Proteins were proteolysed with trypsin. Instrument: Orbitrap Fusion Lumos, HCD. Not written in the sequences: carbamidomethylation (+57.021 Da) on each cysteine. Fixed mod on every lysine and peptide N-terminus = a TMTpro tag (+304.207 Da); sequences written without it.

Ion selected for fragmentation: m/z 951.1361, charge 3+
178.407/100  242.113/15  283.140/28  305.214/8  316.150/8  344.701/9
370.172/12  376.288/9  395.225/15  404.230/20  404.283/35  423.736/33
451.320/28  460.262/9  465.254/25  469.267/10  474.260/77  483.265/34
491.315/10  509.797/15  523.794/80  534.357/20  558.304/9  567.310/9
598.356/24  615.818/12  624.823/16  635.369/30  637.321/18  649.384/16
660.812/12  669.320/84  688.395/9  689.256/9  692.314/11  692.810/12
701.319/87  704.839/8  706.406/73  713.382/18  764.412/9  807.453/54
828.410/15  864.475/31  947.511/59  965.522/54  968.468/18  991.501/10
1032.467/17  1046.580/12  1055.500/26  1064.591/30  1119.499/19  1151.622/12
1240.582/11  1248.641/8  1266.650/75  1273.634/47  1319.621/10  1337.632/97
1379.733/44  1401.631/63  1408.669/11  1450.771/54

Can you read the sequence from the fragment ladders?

Precursor neutral mass is 2850.386 Da (m/z 951.1361, charge state 3+).

Start at 19.018 (water plus a proton) and follow the y series from the C-terminus:
y1 451.320: +432.302 = K(+304.21)
y2 598.356: +147.036 = M(+15.99)
y3 713.382: +115.026 = D
y4 828.410: +115.028 = D
y6 1032.467: +204.057 = a gap consistent with G + M(+15.99)
y7 1119.499: +87.032 = S
y? 1401.631: +282.132 = a gap, left open
Subtract the last y ion from the whole peptide (MH+): 1449.76 = a gap, left open

b series | from N-terminus | start H+ (1.007):
b1 404.283: +403.276 = V with the terminal +304.21
b2 491.315: +87.032 = S
b4 635.369: +144.054 = a gap consistent with G + S
b5 706.406: +71.037 = A
b6 807.453: +101.047 = T
b7 864.475: +57.022 = G
b8 965.522: +101.047 = T
b9 1064.591: +99.069 = V
b10 1151.622: +87.031 = S
b11 1266.650: +115.028 = D
b12 1379.733: +113.083 = L/I
b13 1450.771: +71.038 = A

The steps fix VS<144.054>ATGTVSDLA<282.132>S<204.057>DDM[+15.9949]K, where a mass stands for residues that they leave open. I and L are not distinguished.

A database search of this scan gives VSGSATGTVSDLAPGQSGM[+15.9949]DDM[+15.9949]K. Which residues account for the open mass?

GS weighs 144.053, for the gap of 144.054.
PGQ weighs 282.133, for the gap of 282.132.
GM[+15.9949] weighs 204.057, for the gap of 204.057.
Whole peptide: calculated 2850.387 Da, measured 2850.386.

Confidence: near certain
Labelled peaks: 451.320 = y1 +K, 598.356 = y2 +M[+15.9949], 713.382 = y3 +D, 828.410 = y4 +D, 1032.467 = y6 +GM[+15.9949], 1119.499 = y7 +S, 1401.631 = y10 +PGQ, 701.319 = y10 2+, 404.283 = b1 +V, 491.315 = b2 +S, 635.369 = b4 +GS, 706.406 = b5 +A, 807.453 = b6 +T, 864.475 = b7 +G, 965.522 = b8 +T, 1064.591 = b9 +V, 1151.622 = b10 +S, 1266.650 = b11 +D, 1379.733 = b12 +L, 1450.771 = b13 +A, 534.357 = y2-CH4SO, 649.384 = y3-CH4SO, 764.412 = y4-CH4SO, 968.468 = y6-CH4SO, 1055.500 = y7-CH4SO, 1240.582 = y9-CH4SO, 1337.632 = y10-CH4SO, 669.320 = y10-CH4SO 2+, 692.314 = y10-H2O 2+, 692.810 = y10-NH3 2+, 1408.669 = y11-CH4SO, 688.395 = b5-H2O, 947.511 = b8-H2O, 1046.580 = b9-H2O, 1248.641 = b11-H2O, 376.288 = a1, 283.140 = int PGQ, 316.150 = int SDL, 370.172 = int PGQS, 305.214 = whole tag